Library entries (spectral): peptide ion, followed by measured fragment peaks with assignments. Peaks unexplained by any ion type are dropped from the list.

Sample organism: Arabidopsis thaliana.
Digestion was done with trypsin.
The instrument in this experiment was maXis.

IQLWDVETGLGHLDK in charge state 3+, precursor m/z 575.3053
214.154	16	a2
225.124	24	b2-NH3
242.151	76	b2
262.141	20	y2
272.177	20	internal-LW-CO
285.154	72	y5^2+
300.171	25	internal-LW
302.115	38	internal-WD
355.235	23	b3
375.221	13	y3
401.180	17	internal-WDV
415.199	38	internal-LWD
569.303	85	y5
656.333	20	b5
737.398	18	b6-H2O
739.413	69	y7
796.902	18	y14-H2O^2+
840.462	74	y8
952.487	17	y9-NH3
969.500	100	y9
1068.570	19	y10
Confidence: 0.99

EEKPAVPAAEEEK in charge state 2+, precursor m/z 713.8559
258.142	12	y2-H2O
537.266	9	b5-H2O
584.812	19	y11^2+
605.276	14	y5
627.263	6	internal-PAAEEE
636.336	21	b6-H2O
654.347	8	b6
704.849	24	prec-H2O^2+
705.337	8	prec-NH3^2+
773.368	83	y7
872.434	12	y8
943.474	12	y9
1040.523	100	y10
Confidence: 0.99